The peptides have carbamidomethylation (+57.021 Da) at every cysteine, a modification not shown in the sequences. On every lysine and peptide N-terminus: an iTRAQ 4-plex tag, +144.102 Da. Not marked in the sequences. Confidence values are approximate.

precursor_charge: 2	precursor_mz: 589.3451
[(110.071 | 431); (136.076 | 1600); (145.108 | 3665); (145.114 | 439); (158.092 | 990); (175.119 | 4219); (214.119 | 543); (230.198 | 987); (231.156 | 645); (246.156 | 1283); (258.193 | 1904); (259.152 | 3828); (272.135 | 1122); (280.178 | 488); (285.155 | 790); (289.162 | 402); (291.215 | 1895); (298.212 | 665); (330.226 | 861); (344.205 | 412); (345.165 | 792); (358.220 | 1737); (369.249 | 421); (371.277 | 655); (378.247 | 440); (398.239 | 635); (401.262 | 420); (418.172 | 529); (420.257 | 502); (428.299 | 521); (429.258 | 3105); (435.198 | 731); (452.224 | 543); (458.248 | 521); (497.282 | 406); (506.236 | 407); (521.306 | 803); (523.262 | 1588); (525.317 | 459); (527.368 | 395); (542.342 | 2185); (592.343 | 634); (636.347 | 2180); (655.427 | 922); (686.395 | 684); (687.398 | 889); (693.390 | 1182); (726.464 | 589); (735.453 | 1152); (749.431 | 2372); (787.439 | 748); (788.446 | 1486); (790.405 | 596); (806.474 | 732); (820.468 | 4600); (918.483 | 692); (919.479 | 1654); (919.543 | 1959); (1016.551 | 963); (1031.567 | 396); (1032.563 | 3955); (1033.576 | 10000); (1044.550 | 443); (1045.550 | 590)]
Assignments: 175.119: y1, 289.162: y2, 452.224: y3, 523.262: y4, 636.347: y5, 749.431: y6, 820.468: y7, 919.543: y8, 259.152: b1, 358.220: b2, 429.258: b3, 542.342: b4, 655.427: b5, 726.464: b6, 158.092: y1-NH3, 272.135: y2-NH3, 435.198: y3-NH3, 506.236: y4-NH3, 525.317: b4-NH3, 231.156: a1, 330.226: a2, 401.262: a3, 298.212: ALL internal, 369.249: ALLA internal, 136.076: imm Y, 145.108: cleaved tag
Likeliest peptide: NVALLAYNR
Estimated confidence: 99%
Not ruled out: -
PTMs: only the fixed ones
Molecular formula: C50[13C]3H88N15[15N]O14
Matched intensity: 50%
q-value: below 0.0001
Protein: Prenylcysteine oxidase 1-like (Pcyox1l, Q8C7K6)
Position in protein: 466-474
Neutral mass: 1176.676 Da

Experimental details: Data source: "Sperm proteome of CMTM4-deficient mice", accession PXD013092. The specimen is from Mus musculus. Sample details: material: sperm; itraq mix: Cmtm4 knockout and wild type. Enzyme: trypsin. Mass spectrometer used: Q Exactive.